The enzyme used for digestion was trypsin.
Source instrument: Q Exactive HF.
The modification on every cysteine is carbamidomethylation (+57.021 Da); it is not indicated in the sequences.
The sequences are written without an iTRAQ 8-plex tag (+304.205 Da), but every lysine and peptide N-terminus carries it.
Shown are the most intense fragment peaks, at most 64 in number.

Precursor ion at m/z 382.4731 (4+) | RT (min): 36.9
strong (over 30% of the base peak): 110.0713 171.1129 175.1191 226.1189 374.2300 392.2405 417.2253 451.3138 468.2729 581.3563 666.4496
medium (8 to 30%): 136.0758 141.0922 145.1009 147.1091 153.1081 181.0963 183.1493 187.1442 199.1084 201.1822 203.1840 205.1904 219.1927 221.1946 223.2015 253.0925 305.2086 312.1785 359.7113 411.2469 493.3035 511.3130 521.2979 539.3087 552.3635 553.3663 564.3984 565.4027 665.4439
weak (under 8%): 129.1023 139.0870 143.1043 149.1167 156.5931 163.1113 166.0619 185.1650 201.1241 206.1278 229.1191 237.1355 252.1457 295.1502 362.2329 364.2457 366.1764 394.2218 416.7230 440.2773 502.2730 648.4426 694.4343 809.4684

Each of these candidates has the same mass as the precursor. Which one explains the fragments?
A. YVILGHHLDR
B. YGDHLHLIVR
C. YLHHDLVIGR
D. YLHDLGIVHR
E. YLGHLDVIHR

D, namely YLHDLGIVHR.

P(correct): 99%
Fragment assignments: 175.1191: y(1); 312.1785: y(2); 156.5931: y(2) 2+; 411.2469: y(3); 206.1278: y(3) 2+; 694.4343: y(6); 809.4684: y(7); 468.2729: b(1); 581.3563: b(2); 359.7113: b(3) 2+; 417.2253: b(4) 2+; 502.2730: b(6) 2+; 295.1502: y(2)-NH3; 394.2218: y(3)-NH3; 521.2979: y(9)-H2O 2+; 440.2773: a(1); 553.3663: a(2); 366.1764: internal LHD; 110.0713: imm(H); 136.0758: imm(Y)